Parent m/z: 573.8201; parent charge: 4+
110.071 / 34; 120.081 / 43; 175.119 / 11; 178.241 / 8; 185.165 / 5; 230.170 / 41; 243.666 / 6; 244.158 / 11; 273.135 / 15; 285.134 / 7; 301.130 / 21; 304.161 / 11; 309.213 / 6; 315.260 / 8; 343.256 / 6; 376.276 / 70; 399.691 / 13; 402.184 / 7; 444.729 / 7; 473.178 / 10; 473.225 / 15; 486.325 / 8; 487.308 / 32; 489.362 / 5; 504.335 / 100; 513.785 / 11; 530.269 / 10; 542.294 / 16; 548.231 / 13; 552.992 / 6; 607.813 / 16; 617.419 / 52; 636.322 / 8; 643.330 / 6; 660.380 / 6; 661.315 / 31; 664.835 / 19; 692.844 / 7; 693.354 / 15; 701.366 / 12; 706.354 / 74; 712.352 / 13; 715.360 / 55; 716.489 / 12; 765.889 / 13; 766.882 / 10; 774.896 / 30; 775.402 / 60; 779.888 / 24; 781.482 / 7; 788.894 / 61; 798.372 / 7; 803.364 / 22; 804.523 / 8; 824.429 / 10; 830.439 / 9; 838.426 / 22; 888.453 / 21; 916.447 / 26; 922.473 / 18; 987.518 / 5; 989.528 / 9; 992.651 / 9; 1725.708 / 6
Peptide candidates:
1. HYGDK(+229.16)PVGMGGTFVIQK(+229.16)	99%
Formula: C99[13C]8H168N24[15N]2O27S; Intensity explained: 61%; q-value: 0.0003; Source protein: Chromosome 11 open reading frame 54 (CD1H11orf54, A0ABI7XIT2); Organism: Felis catus; Measured neutral mass: 2291.251 Da; Residues whose order the peaks leave open: H1-Y2, G3-D4, P6-V7
Fragment annotation:
| m/z | ion |
|---|---|
| 504.335 | y2 |
| 706.354 | b12-H2O++ |
| 376.276 | y1 |
| 788.894 | b13++ |
| 715.360 | b12++ |
| 617.419 | y3 |
| 120.081 | immonium F |
| 230.170 | whole tag |
| 110.071 | immonium H |
| 487.308 | y2-NH3 |
| 779.888 | b13-H2O++ |
| 838.426 | b14++ |
| 301.130 | b2 |
| 664.835 | b11++ |
| 542.294 | b8++ |
| 607.813 | b9++ |
| 273.135 | a2 |
| 716.489 | y4 |
| 513.785 | b7++ |
| 244.158 | y2-NH3++ |
| 473.178 | b4 |
| 830.439 | b5 |
| 636.322 | b10++ |
| 486.325 | y2-H2O |
| 309.213 | y3++ |

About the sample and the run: Source species: Felis catus. Sample details: material: kidney medulla. Proteolysis: trypsin. Instrument for these spectra: Orbitrap Fusion Lumos.